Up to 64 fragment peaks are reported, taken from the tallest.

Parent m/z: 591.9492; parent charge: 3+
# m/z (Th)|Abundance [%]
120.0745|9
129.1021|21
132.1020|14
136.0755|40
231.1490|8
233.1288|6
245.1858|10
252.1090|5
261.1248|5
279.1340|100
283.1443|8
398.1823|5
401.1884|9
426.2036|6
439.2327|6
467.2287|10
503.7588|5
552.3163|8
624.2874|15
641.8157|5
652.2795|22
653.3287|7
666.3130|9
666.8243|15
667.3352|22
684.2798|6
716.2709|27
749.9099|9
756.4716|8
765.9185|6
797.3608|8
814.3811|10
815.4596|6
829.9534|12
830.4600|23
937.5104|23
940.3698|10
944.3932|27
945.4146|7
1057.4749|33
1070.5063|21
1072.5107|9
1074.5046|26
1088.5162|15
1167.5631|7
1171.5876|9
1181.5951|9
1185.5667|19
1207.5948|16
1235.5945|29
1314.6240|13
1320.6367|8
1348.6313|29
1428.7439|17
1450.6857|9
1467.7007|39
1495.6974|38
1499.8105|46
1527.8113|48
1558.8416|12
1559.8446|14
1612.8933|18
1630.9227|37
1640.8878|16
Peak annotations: 136.0755 Imm-Y | 233.1288 a2 | 261.1248 b2 | 279.1340 y2 | 398.1823 b3 | 426.2036 y3 | 439.2327 internal KYF | 552.3163 internal LKYF | 652.2795 b6-CH4SO | 666.3130 b11-NH3^2 | 716.2709 b6 | 797.3608 y13-NH3^2 | 830.4600 y6 | 944.3932 b8 | 1057.4749 b9 | 1167.5631 b10-H2O | 1185.5667 b10 | 1320.6367 a11 | 1348.6313 b11 | 1467.7007 a12 | 1495.6974 b12
Peptide matches:
1) YPHNGM[+15.9949]IDLKYFPY: 99%
Calculated monoisotopic mass: 1772.8232 Da
Bond coverage: 8 of 13
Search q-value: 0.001
Protein match: Sodium/potassium-transporting ATPase subunit beta-3 (ATP1B3, P54709)
Residues: 204-217
Protein's organism: Homo sapiens
Residues the ladder does not order: Y1-P2, N4-M6, I7-D8, P13-Y14

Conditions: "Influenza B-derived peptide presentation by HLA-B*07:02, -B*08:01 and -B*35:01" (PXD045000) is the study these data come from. The specimen is from Homo sapiens. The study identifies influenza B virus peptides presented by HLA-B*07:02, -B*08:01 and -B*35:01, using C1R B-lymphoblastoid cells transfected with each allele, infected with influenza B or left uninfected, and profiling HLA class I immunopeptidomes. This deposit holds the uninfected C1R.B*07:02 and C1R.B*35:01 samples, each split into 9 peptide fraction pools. Recorded for this sample: strain: C1R.B*07:02; material: B-lymphoblastoid cells; genotype: transfected with HLA-B*07:02; treatment: uninfected; extract: HLA class I peptides immunopurified with W6/32 antibody; fraction: pool 3. Sample preparation did not include digestion with a protease. Instrument: Q Exactive.